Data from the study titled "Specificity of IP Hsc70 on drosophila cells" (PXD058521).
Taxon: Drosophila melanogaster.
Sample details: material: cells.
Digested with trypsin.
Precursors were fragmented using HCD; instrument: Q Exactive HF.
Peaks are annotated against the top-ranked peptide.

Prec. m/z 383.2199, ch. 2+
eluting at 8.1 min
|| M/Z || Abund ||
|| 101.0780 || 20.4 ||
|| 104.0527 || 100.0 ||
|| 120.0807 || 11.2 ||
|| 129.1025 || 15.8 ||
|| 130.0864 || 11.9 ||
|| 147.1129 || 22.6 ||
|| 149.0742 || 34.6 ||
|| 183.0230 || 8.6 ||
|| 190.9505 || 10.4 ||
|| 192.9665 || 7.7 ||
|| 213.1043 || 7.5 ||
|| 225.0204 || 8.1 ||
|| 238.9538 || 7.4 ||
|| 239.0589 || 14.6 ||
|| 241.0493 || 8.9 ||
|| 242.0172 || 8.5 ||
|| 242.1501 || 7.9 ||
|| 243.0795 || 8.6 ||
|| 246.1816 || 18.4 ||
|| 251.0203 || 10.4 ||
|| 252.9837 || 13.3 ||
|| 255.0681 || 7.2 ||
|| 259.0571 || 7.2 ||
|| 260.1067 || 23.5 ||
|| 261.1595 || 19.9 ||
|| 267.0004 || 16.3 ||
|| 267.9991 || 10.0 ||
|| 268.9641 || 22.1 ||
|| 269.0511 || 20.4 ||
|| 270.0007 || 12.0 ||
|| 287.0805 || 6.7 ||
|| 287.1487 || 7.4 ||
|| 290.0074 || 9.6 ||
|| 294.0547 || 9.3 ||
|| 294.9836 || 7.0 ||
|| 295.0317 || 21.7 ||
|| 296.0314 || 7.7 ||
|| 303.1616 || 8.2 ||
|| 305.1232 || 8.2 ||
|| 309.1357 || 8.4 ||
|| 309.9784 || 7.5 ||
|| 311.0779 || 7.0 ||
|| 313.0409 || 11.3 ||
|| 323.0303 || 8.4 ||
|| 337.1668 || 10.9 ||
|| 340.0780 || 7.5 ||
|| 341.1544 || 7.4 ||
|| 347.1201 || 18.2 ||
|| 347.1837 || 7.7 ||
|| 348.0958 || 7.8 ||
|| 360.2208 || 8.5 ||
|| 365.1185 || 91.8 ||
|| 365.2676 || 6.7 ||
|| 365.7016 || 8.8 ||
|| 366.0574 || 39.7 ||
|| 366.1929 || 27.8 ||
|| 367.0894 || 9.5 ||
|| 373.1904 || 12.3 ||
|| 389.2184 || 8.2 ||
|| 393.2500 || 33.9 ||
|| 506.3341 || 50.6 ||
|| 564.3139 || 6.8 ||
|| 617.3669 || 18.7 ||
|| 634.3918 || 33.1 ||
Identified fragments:
ion	m/z
y1	147.1129
y2	246.1816
b3	242.1501
b4	389.2184
y1-H2O	129.1025
y1-NH3	130.0864
imm M	104.0527
imm F	120.0807
Proposed peptides: {"GIAFMVK": 0.45, "another sequence or form": 0.55}
Observed mass: 764.425 Da